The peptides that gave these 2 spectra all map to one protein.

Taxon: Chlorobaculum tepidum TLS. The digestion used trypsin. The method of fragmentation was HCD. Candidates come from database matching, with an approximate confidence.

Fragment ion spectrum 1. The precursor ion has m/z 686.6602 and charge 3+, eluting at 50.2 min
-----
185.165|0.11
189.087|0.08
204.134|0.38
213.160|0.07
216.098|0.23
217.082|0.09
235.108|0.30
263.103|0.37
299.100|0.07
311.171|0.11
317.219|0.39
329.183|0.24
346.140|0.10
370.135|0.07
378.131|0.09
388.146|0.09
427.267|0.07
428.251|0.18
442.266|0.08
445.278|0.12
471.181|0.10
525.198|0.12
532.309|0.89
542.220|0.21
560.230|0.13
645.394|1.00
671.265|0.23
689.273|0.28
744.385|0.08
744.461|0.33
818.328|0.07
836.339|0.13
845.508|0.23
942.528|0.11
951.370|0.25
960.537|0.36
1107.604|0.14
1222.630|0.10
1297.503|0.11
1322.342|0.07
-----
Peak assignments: y2 +GK at 204.134; y3 +L at 317.219; y4 +Q at 445.278; y5 +S at 532.309; y6 +I at 645.394; y7 +V at 744.461; y8 +T at 845.508; y9 +D at 960.537; y10 +F at 1107.604; y11 +D at 1222.630; b7 at 560.230; b8 +E at 689.273; b9 +F at 836.339; b10 +D at 951.370; y4-H2O at 427.267; y4-NH3 at 428.251; y9-H2O at 942.528; b6-H2O at 471.181; b7-H2O at 542.220; b8-H2O at 671.265; b9-H2O at 818.328; int. VI-CO at 185.165; int. DT-CO at 189.087; int. VI at 213.160; int. SQ at 216.098; int. DT at 217.082; int. FD-CO at 235.108; int. FD at 263.103; int. ISQ-H2O at 311.171; int. ISQ at 329.183; int. DFD at 378.131; int. ISQL at 442.266; int. FDFD at 525.198
ID: TAGGSDAEFDFDTVISQLGK
Confidence: 99%

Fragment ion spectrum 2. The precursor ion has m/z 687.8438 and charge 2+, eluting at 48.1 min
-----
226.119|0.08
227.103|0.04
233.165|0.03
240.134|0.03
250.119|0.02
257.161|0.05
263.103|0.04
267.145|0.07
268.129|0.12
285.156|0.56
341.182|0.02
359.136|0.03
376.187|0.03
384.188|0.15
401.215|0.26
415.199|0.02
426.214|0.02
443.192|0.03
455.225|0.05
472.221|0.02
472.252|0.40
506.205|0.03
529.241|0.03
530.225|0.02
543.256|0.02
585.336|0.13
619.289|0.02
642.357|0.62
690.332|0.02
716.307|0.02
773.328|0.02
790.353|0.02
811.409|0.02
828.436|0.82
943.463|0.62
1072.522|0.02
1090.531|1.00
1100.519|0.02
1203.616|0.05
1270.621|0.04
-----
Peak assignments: y3 +PER at 401.215; y4 +A at 472.252; y5 +I at 585.336; y6 +G at 642.357; y7 +W at 828.436; y8 +D at 943.463; y9 +F at 1090.531; y10 +L at 1203.616; b3 +NGL at 285.156; b7 at 790.353; y3-NH3 at 384.188; y4-NH3 at 455.225; y7-NH3 at 811.409; y9-H2O at 1072.522; b3-H2O at 267.145; b3-NH3 at 268.129; b4-NH3 at 415.199; b5-H2O at 529.241; b5-NH3 at 530.225; b6-NH3 at 716.307; b7-NH3 at 773.328; a3 at 257.161; int. PE at 227.103; int. FD at 263.103; int. DWG at 359.136; int. LFD at 376.187; int. DWGI at 472.221; int. FDWG at 506.205
ID: NGLFDWGIAPER
Confidence: 99%

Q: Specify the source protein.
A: Helicase HerA central domain-containing protein (CT1094, Q8KDF6).

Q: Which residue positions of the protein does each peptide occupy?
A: NGLFDWGIAPER (121-132), TAGGSDAEFDFDTVISQLGK (411-430).

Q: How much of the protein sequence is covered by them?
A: 32 of the 847 residues, or 4%.